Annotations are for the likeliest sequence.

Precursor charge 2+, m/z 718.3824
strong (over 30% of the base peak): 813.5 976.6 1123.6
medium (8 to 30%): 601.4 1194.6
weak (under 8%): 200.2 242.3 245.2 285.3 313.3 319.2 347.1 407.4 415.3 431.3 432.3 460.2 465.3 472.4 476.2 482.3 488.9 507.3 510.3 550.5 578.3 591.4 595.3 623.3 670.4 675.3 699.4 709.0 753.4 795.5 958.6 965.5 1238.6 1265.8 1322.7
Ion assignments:
m/z 472.4: y4
m/z 601.4: y5 +Q(+0.98)
m/z 813.5: y7 +PD
m/z 407.4: y7(2+)
m/z 976.6: y8 +Y
m/z 488.9: y8(2+)
m/z 1123.6: y9 +F
m/z 1194.6: y10 +A
m/z 1265.8: y11 +A
m/z 1322.7: y12 +G
m/z 242.3: b3 +IGA
m/z 313.3: b4 +A
m/z 460.2: b5 +F
m/z 623.3: b6 +Y
m/z 699.4: y6-NH3
m/z 795.5: y7-H2O
m/z 958.6: y8-H2O
m/z 285.3: a4
m/z 595.3: a6
Call: IGAAFYPDQ(+0.98)VVVR (high, 98%)
Theoretical neutral mass: 1434.7507 Da; Precursor mass error: -0.3 ppm; Bond coverage: 8 of 12; Neutral mass: 1434.750 Da

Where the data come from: Sample conditions: run type: fraction series; organism: Candidatus Nanohaloarchaeum antarcticus with Halorubrum lacusprofundi (enrichment co-culture); material: cells (whole cell protein extract); extract: SDS-PAGE gel slice, in-gel trypsin digest; fraction: gel slice 95-175 kDa. Proteins were subjected to digestion with trypsin. The data come from Orbitrap Fusion Lumos. Fragment masses are of low resolution, good to about 0.5 m/z.